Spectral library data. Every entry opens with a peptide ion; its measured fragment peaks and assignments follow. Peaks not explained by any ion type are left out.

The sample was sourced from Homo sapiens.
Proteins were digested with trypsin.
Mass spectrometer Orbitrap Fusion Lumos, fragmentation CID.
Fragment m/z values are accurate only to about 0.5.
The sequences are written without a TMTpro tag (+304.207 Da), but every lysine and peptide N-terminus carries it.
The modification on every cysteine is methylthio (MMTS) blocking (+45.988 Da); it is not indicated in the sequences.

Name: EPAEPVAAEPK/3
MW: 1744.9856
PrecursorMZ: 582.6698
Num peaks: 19
274.83 16 y2 2+
451.26 18 y1
452.45 4 y1 isotope
464.22 10 b6 2+
499.80 39 b7 2+
530.27 14 y2-H2O
535.25 35 b8 2+
548.33 100 y2
549.29 17 y2 isotope
576.85 8 precursor-H2O 3+
599.94 48 b9 2+
677.35 6 y3
730.45 4 y4-H2O
731.38 21 b4
732.41 10 b4 isotope
748.48 4 y4
927.55 5 b6
998.45 5 b7
1198.62 3 b9
Assignment confidence: 99%

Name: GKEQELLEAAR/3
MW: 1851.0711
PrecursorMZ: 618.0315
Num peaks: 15
317.19 25 y3
397.74 8 b2 2+
462.28 23 b3 2+
559.36 6 y5
590.95 37 b5 2+
612.33 38 precursor-H2O 3+
647.45 40 b6 2+
672.35 25 y6
673.29 4 y6 isotope
703.99 29 b7 2+
768.55 100 b8 2+
803.83 28 b9 2+
839.73 40 b10 2+
929.46 10 y8
930.47 6 y8 isotope
Assignment confidence: 99%